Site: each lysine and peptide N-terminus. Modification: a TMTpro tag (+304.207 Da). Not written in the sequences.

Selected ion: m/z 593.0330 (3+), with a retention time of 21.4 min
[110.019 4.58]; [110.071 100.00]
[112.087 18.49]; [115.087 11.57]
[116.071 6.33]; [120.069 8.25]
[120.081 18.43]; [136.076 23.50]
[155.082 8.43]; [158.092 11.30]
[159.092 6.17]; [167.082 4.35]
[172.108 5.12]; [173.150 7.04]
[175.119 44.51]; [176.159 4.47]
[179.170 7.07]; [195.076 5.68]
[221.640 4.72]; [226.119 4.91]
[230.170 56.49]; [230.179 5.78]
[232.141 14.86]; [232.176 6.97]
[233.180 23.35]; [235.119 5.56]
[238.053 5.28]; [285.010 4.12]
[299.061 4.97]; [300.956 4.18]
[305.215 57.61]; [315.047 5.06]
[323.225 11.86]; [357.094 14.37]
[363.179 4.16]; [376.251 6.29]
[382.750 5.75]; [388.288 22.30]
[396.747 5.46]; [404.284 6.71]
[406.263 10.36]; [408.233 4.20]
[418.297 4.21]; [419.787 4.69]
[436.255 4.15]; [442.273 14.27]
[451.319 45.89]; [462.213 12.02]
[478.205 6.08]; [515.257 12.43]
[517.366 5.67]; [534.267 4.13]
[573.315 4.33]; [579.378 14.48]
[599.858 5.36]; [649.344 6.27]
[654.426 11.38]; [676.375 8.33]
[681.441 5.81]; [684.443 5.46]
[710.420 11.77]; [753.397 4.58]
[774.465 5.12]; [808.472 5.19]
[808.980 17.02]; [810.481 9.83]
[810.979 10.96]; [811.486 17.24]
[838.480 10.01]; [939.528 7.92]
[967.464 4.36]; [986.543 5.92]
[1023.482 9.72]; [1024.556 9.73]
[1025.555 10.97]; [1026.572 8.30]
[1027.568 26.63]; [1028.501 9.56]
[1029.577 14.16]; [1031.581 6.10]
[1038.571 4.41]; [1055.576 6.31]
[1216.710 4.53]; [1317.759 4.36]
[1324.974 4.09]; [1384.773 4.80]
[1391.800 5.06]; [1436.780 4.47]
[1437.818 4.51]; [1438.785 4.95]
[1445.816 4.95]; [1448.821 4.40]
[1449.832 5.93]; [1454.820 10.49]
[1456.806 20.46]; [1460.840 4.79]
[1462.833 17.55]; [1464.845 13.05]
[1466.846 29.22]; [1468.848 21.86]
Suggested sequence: TKTQMQK (confidence 90%)
Modified residues: only the fixed ones
Calculated mass: 1776.0749 Da
Explained intensity: 15%
Bonds covered: 6 of 6
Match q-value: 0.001
Order not shown by the fragments: none
Peaks accounted for:
m/z 305.215: intact tag
m/z 451.319: y_1
m/z 579.378: y_2
m/z 710.420: y_3
m/z 406.263: b_1
m/z 838.480: y_4
m/z 939.528: y_5
m/z 599.858: b_5²⁺
m/z 419.787: b_2²⁺

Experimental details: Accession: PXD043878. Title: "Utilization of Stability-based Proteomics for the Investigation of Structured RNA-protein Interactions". The sample was obtained from Homo sapiens. Sample conditions: strain: LNCaP; material: nuclear lysate. Proteolysis was carried out with trypsin. The measurements used Orbitrap Exploris 480 as the mass spectrometer and HCD for fragmentation.